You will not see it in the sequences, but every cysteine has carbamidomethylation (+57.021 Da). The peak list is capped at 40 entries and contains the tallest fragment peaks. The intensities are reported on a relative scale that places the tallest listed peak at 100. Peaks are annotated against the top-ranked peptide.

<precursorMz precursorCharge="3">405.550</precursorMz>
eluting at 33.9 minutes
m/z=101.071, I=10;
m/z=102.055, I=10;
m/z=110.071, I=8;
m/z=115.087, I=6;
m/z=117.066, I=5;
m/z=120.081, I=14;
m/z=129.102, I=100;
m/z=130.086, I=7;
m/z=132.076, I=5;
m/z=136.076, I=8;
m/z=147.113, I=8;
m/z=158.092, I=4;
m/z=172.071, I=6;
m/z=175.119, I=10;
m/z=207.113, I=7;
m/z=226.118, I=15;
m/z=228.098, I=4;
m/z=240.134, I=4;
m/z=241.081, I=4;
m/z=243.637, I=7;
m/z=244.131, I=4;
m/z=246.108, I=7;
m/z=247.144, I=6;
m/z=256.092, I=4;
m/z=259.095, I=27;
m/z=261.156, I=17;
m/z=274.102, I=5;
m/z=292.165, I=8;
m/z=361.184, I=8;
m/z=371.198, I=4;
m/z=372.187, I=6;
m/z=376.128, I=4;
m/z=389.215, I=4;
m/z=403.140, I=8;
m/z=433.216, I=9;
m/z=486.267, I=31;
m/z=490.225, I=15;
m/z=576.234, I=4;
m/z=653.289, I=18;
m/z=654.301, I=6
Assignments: y1 (147.113) | y2 (261.156) | y3 (389.215) | y4 (486.267) | y4++ (243.637) | y1-H2O (129.102) | y1-NH3 (130.086) | y2-NH3 (244.131) | y3-NH3 (372.187) | Q immonium (101.071) | E immonium (102.055)
Suggested sequence: LKEEQTPQNK
P(correct): 90%
Also possible: none close
Molecular formula: C51H87N15O19
Matched intensity: 46%
Bond coverage: 4 of 9
Peptide ends: one end was not made by the enzyme

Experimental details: The analysed material came from Homo sapiens. Sample details: material: skin stratum corneum (tape strip); clinical group: actinic keratosis lesion. The peptides come from proteins digested with trypsin. Instrument and fragmentation method: Q Exactive, HCD.